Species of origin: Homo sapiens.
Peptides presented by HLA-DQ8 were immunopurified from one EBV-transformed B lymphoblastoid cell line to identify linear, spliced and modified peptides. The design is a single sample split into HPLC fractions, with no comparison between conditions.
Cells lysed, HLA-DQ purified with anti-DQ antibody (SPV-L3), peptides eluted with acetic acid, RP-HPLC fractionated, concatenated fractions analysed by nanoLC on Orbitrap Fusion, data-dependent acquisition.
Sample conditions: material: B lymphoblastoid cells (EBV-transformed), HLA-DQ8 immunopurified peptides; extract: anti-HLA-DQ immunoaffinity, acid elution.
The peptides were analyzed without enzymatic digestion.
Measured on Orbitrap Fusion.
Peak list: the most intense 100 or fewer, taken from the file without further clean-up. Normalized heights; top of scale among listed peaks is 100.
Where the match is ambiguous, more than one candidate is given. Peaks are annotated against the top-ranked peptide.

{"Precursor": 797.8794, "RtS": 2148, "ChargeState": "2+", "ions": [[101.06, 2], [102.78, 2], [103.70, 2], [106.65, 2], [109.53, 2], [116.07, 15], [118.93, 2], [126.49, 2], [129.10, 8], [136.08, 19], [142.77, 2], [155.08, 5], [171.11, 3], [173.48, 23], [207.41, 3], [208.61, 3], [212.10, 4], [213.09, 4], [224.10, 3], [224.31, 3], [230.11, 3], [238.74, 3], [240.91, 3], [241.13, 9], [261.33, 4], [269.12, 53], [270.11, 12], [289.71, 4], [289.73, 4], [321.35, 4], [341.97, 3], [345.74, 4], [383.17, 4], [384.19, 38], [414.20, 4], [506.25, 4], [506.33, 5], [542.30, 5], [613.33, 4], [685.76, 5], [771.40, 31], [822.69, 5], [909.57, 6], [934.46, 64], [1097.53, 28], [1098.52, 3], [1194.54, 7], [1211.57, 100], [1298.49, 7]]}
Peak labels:
- 116.07: y1 +P
- 230.11: y2 +N
- 384.19: y4 +PG
- 542.30: b6
- 613.33: b7 +A
- 771.40: b9 +SA
- 934.46: b10 +Y
- 1097.53: b11 +Y
- 1211.57: b12 +N
- 212.10: y2-H2O
- 213.09: y2-NH3
- 269.12: y3-H2O
- 270.11: y3-NH3
- 1194.54: b12-NH3
- 155.08: internal-PG
- 383.17: internal-NPGN
- 136.08: imm(Y)
- 1098.52: b11 iso1
Possible peptides:
  KAAEAAASAYYNPGNP	99%
Modified residues: none | Monoisotopic mass: 1593.7423 Da | Precursor mass error: +1.2 ppm | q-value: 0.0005 | From protein: WW domain-binding protein 2 (WBP2, Q969T9) | Position in protein: 222-237 | Organism: Homo sapiens | Observed mass: 1593.744 Da